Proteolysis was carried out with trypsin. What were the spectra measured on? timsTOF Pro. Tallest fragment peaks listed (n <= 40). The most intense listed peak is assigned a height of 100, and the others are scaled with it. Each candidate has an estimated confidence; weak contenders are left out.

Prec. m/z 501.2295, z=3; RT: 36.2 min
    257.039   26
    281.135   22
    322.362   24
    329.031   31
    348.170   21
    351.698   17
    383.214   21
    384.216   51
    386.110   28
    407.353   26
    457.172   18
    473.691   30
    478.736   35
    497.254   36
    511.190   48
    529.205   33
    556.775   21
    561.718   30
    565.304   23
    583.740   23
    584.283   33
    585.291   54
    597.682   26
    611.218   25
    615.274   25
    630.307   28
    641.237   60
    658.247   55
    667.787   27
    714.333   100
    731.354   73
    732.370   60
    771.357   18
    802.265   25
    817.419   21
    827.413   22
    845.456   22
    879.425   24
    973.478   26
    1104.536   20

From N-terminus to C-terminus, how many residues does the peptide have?
Its length is 12 residues.

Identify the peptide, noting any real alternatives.
1. EDFHEIFSNHAR [99%]

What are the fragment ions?
383.214 y3+ | 478.736 y8-NH3++ | 497.254 y4+ | 511.190 b4-H2O+ | 529.205 b4+ | 584.283 y5+ | 658.247 b5+ | 714.333 y6-NH3+ | 731.354 y6+ | 827.413 y7-NH3+ | 973.478 y8+

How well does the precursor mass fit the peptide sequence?
The mass error is -5.3 ppm, as the calculated m/z is 501.2321.